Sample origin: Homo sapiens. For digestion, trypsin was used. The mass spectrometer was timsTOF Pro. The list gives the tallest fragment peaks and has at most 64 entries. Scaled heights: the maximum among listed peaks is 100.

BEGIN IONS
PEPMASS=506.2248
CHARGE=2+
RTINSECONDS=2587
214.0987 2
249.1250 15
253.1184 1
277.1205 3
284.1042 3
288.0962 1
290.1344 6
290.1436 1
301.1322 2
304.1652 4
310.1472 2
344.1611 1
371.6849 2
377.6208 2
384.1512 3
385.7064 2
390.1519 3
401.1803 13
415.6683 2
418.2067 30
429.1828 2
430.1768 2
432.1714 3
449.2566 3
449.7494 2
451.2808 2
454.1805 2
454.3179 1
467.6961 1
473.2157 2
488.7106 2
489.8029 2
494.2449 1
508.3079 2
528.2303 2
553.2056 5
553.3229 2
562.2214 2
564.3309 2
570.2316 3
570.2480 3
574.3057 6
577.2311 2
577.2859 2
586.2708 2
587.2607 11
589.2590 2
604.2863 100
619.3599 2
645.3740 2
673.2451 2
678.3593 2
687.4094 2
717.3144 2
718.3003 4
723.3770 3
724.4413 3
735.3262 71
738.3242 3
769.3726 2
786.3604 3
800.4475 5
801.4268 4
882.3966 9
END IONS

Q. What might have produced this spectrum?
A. EFMWNER
Est. probability: 99%

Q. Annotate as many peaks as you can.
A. y2 +ER = 304.1652; y3 +N = 418.2067; y4 +W = 604.2863; y5 +M = 735.3262; y6 +F = 882.3966; b2 +EF = 277.1205; y3-NH3 = 401.1803; y4-H2O = 586.2708; y4-NH3 = 587.2607; y5-H2O = 717.3144; y5-NH3 = 718.3003; b3-H2O = 390.1519; a2 = 249.1250; internal WN = 301.1322; internal WNE = 430.1768; internal MWN = 432.1714